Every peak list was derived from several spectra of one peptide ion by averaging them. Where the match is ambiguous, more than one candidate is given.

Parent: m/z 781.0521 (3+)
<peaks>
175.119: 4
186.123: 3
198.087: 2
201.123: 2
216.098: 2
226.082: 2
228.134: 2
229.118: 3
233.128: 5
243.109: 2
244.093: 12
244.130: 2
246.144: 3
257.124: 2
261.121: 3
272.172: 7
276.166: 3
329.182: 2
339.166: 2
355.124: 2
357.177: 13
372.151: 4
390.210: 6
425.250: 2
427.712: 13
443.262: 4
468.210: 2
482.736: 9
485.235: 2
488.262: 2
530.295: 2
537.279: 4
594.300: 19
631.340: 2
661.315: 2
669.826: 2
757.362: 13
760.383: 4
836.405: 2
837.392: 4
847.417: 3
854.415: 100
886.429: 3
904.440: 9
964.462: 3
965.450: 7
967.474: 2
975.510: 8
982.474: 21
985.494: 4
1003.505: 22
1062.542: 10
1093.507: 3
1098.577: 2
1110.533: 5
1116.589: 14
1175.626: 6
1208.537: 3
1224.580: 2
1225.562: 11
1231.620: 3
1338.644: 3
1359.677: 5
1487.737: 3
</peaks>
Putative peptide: GKGTVSTESGVLN(deam)QQPYGFNTR
Estimated confidence: 0.99
Modified residues: deamidation on N13
Chemical formula: C100H157N29O36
Intensity explained: 90%
Bond coverage: 18 of 21
Assigned peaks:
y_7	854.415
b_11	1003.505
y_8	982.474
y_5	594.300
b_12	1116.589
y_6	757.362
y_7^2	427.712
internal LN(deam)Q	357.177
internal N(deam)Q	244.093
y_10	1225.562
b_10	904.440
y_8-H2O^2	482.736
a_11	975.510
y_8-NH3	965.450
y_3	390.210
b_14	1359.677
y_9	1110.533
internal PY-CO	233.128
b_5	443.262
y_1	175.119
internal N(deam)QQ	372.151
b_11-H2O	985.494
y_4	537.279
y_7-NH3	837.392
b_8	760.383
y_11	1338.644
internal LN(deam)	229.118
y_2	276.166
b_13	1231.620
internal PY	261.121
y_9-NH3	1093.507
b_15	1487.737
y_10-NH3	1208.537
b_2	186.123
y_8-H2O	964.462
b_9	847.417
b_10-H2O	886.429
b_12-H2O	1098.577
internal LN(deam)QQ	485.235
b_5-H2O	425.250
b_6	530.295
internal NT-H2O	198.087
internal TV	201.123
internal NT	216.098
internal SGV	244.130
y_11^2	669.826
internal QQ	257.124
b_19-H2O^2	967.474
b_7	631.340
y_7-H2O	836.405
y_11-NH3^2	661.315

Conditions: Biological source: Escherichia coli. Acquired with HCD fragmentation.